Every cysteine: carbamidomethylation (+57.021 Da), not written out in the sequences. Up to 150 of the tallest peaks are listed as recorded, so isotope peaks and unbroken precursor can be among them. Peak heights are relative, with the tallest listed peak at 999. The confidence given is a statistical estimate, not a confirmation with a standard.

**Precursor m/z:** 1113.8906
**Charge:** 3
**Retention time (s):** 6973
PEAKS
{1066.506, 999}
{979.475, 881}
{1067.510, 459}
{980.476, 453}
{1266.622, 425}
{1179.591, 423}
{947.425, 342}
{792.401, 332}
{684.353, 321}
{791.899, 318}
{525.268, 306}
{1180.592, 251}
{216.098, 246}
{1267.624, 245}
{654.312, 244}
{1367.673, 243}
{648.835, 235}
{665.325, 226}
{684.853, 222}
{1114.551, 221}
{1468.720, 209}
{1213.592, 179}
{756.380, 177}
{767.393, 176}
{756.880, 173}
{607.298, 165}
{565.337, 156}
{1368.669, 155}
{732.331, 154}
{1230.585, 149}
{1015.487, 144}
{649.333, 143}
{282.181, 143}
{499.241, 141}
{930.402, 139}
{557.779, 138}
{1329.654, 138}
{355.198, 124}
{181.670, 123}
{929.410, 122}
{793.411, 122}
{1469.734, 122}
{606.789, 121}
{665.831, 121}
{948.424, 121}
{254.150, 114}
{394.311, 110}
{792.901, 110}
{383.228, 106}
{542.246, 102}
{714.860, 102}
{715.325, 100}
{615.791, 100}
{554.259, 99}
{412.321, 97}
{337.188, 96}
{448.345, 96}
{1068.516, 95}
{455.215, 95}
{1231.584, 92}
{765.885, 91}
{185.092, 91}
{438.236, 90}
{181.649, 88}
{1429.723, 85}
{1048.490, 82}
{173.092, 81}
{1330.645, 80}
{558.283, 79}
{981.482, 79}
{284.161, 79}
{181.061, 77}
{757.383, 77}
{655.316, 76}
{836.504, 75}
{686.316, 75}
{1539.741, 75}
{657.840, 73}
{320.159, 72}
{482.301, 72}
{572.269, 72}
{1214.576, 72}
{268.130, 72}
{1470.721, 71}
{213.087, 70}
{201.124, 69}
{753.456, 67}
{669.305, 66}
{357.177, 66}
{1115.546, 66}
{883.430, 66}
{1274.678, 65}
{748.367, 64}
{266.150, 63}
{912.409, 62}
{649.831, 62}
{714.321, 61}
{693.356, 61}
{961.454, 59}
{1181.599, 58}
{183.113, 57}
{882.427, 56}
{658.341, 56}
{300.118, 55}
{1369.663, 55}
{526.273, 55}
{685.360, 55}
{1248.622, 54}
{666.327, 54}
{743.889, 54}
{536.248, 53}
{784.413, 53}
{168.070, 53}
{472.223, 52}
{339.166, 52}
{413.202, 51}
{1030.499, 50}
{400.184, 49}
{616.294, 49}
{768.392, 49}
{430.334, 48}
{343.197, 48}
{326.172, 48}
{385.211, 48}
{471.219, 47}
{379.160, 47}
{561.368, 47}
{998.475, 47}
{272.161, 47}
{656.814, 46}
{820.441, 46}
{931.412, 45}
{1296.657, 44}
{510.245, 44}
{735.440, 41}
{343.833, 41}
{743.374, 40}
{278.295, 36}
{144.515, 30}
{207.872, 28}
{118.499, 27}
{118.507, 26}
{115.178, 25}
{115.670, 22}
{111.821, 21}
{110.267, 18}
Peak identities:
| m/z | ion |
|---|---|
| 337.19 | y2 +W(+3.99)K |
| 438.24 | y3 +T |
| 525.27 | y4 +S |
| 654.31 | y5 +E |
| 767.39 | y6 +I |
| 882.43 | y7 +D |
| 979.48 | y8 +P |
| 1066.51 | y9 +S |
| 1179.59 | y10 +I |
| 1266.62 | y11 +S |
| 1367.67 | y12 +T |
| 1468.72 | y13 +T |
| 216.10 | b2 +SQ |
| 400.18 | b4 +PS |
| 572.27 | b6 +TA |
| 686.32 | b7 +N |
| 947.43 | b10 +GGF |
| 1230.59 | b13 +PSV |
| 1329.65 | b14 +V |
| 320.16 | y2-NH3 |
| 1048.49 | y9-H2O |
| 1248.62 | y11-H2O |
| 554.26 | b6-H2O |
| 929.41 | b10-H2O |
| 930.40 | b10-NH3 |
| 173.09 | int(TA) |
| 183.11 | int(VT-H2O) |
| 185.09 | int(PS) |
| 201.12 | int(VT) |
| 213.09 | int(PD) |
| 254.15 | int(VTA-H2O) |
| 266.15 | int(PSV-H2O) |
| 272.16 | int(VTA) |
| 284.16 | int(PSV) |
| 300.12 | int(SPD) |
| 326.17 | int(PDI) |
| 343.20 | int(AVTA) |
| 357.18 | int(PSTA) |
| 379.16 | int(STW(+3.99)) |
| 383.23 | int(PSVV) |
| 385.21 | int(SISP) |
| 413.20 | int(ISPD) |
| 455.22 | int(PDIE) |
| 471.22 | int(PSTAN) |
| 482.30 | int(PSVVV) |
| 542.25 | int(PDIES) |
| 526.27 | y4 iso1 |
| 655.32 | y5 iso1 |
| 768.39 | y6 iso1 |
| 931.41 | b10-NH3 iso1 |
| 948.42 | b10 iso1 |
| 980.48 | y8 iso1 |
| 981.48 | y8 iso2 |
| 1067.51 | y9 iso1 |
| 1068.52 | y9 iso2 |
| 1180.59 | y10 iso1 |
| 1181.60 | y10 iso2 |
| 1231.58 | b13 iso1 |
| 1267.62 | y11 iso1 |
| 1368.67 | y12 iso1 |
| 1369.66 | y12 iso2 |
| 1469.73 | y13 iso1 |
Putative peptide: SQPSTANGGFPSVVVTAVTATTSISPDIESTW(+3.99)K
Match confidence: fairly confident
Chemical formula: C145H231N37O53 | Calculated mass: 3338.6518 Da | Cleavages seen: 19 of 32 | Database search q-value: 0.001 | Protein: 3-oxoacyl-[acyl-carrier-protein] synthase 1 (kasA, P9WQD9) | Protein's organism: Mycobacterium tuberculosis | Neutral mass: 3338.650 Da | Order not shown by the fragments: S1-Q2, P3-S4, T5-A6, G8-F10, P11-V13, V15-A20, W32-K33

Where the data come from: Sample origin: Mycobacterium tuberculosis H37Rv. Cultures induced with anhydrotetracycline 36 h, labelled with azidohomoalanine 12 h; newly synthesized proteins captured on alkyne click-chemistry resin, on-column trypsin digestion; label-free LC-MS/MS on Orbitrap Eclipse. Proteolysis: trypsin. MS instrument: Orbitrap Eclipse.